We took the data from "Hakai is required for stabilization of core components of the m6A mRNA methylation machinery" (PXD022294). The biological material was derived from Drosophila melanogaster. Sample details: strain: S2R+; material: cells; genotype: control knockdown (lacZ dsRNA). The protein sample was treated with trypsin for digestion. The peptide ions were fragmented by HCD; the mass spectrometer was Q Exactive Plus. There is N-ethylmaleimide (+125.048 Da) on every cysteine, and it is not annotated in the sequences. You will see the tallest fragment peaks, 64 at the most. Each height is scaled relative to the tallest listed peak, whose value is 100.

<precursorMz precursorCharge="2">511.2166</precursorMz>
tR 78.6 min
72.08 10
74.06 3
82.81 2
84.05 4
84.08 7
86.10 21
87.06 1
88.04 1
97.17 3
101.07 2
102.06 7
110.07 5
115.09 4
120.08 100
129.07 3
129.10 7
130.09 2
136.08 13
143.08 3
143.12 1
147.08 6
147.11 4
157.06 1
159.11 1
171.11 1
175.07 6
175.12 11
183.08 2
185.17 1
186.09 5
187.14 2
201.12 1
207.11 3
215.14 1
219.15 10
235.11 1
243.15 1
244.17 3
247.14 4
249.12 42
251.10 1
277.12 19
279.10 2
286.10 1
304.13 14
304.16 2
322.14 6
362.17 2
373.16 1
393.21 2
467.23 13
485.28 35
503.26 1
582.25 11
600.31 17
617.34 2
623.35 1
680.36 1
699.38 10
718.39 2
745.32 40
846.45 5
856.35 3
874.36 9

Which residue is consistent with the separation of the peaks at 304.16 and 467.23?
For a gap of 163.07, the match is tyrosine (Y), with residue mass 163.06.

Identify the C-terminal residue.
Residue: arginine (R).

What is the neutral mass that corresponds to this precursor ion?
1020.419 Da, obtained as 2 × (m/z − 1.00728).

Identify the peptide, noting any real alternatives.
FEYDYER, 99%

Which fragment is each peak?
84.05 → E-18 immonium
88.04 → D immonium
102.06 → E immonium
120.08 → F immonium
136.08 → Y immonium
175.12 → y_1
249.12 → a_2
251.10 → internal YD-28
277.12 → b_2
279.10 → internal YD
304.16 → y_2
373.16 → y_5(2+)
467.23 → y_3
582.25 → y_4
745.32 → y_5
856.35 → y_6-18
874.36 → y_6
Apparently also in the isolation window: SSFVDPNVR/2 at m/z 510.76, with b_2 175.07, b_3 322.14, y_4 485.28, y_5 600.31, y_6 699.38, y_7 846.45